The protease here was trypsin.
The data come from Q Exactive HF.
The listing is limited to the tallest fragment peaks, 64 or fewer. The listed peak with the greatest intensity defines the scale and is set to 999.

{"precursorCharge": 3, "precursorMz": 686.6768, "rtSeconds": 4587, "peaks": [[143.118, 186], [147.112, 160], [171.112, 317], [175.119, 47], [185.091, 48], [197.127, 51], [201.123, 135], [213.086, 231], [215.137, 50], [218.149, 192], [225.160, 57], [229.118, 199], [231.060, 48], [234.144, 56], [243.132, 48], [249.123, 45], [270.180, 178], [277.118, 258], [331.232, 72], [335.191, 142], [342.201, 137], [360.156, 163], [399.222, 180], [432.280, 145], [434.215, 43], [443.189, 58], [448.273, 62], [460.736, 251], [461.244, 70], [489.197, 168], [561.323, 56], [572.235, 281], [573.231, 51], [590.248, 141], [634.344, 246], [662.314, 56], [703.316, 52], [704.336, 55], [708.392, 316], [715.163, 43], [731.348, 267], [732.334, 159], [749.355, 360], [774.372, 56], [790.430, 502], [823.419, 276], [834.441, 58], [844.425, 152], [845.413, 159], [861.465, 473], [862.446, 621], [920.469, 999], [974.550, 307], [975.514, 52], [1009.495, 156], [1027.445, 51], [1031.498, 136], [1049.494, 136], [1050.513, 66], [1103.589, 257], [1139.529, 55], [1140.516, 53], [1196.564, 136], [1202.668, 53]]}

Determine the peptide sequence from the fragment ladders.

Taking the precursor at m/z 686.6768 with its charge of 3+, we get a neutral mass of 2057.009 Da.

Stepping through the y ions from the C-terminus, beginning from water plus a proton (19.018):
y1 147.112: +128.094 = K
y2 218.149: +71.037 = A
y3 331.232: +113.083 = L/I
y4 432.280: +101.048 = T
y5 561.323: +129.043 = E
y6 708.392: +147.069 = F
y7 823.419: +115.027 = D
y8 920.469: +97.050 = P
y9 1049.494: +129.025 = E
y10 1196.564: +147.070 = F
Remainder from the last y ion to MH+: 861.45 = a gap, not read here

Take a proton (1.007) as the start and read the b series from the N-terminus:
b ion 662.314: +661.307 = a gap, not read here
b ion 749.355: +87.041 = S
b ion 862.446: +113.091 = L/I
b ion 1009.495: +147.049 = F

Sequence with mass gaps: {661.307}SLFEPDFETLAK. Any L could be I.

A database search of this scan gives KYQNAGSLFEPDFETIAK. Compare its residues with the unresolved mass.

661.307 Da is KYQNAG, whose residues add up to 661.318.
The peptide's calculated mass is 2057.011 Da.

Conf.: almost certain
Marked peaks: [(147.112, "y1"), (218.149, "y2"), (331.232, "y3"), (432.280, "y4"), (561.323, "y5"), (708.392, "y6"), (823.419, "y7"), (920.469, "y8"), (460.736, "y8++"), (1049.494, "y9"), (1196.564, "y10"), (662.314, "b6"), (749.355, "b7"), (862.446, "b8"), (1009.495, "b9"), (201.123, "y2-NH3"), (1031.498, "y9-H2O"), (731.348, "b7-H2O"), (732.334, "b7-NH3"), (844.425, "b8-H2O"), (845.413, "b8-NH3"), (834.441, "a8"), (185.091, "internal-PD-CO"), (197.127, "internal-TI-H2O"), (213.086, "internal-PD"), (215.137, "internal-TI"), (249.123, "internal-FE-CO"), (277.118, "internal-FE"), (360.156, "internal-PDF"), (489.197, "internal-FEPD")]
Likely co-fragmented peptide: AVVELAGVADITSK, charge 2, m/z 686.89; its peaks: b2 171.112, y2 234.144, b3 270.180, y3 335.191, b4 399.222, y4 448.273, y8 790.430, y9 861.465, y10 974.550, y11 1103.589